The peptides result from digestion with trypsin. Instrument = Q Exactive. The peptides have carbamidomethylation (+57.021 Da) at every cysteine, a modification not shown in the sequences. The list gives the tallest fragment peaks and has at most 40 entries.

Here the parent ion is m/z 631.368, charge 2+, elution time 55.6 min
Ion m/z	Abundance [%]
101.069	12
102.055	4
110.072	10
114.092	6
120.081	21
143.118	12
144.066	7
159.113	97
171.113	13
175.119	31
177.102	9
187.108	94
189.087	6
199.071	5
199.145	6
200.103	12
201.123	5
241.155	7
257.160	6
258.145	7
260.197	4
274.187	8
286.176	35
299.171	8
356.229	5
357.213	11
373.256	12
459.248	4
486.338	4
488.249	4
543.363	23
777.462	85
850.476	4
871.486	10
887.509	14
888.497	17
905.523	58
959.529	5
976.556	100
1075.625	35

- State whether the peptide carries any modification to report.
  No, none to report.

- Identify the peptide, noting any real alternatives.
  SVVAQFSGIVVR
Conf.: 0.99
Next best: nothing close

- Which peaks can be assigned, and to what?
  175.119 y1 +R; 274.187 y2 +V; 373.256 y3 +V; 486.338 y4 +I; 543.363 y5 +G; 777.462 y7 +FS; 905.523 y8 +Q; 976.556 y9 +A; 1075.625 y10 +V; 187.108 b2 +SV; 286.176 b3 +V; 357.213 b4 +A; 257.160 y2-NH3; 356.229 y3-NH3; 887.509 y8-H2O; 888.497 y8-NH3; 959.529 y9-NH3; 159.113 a2; 143.118 internal VA-CO; 171.113 internal VA; 199.145 internal VV; 200.103 internal AQ; 258.145 internal SGI; 299.171 internal VAQ; 120.081 imm. F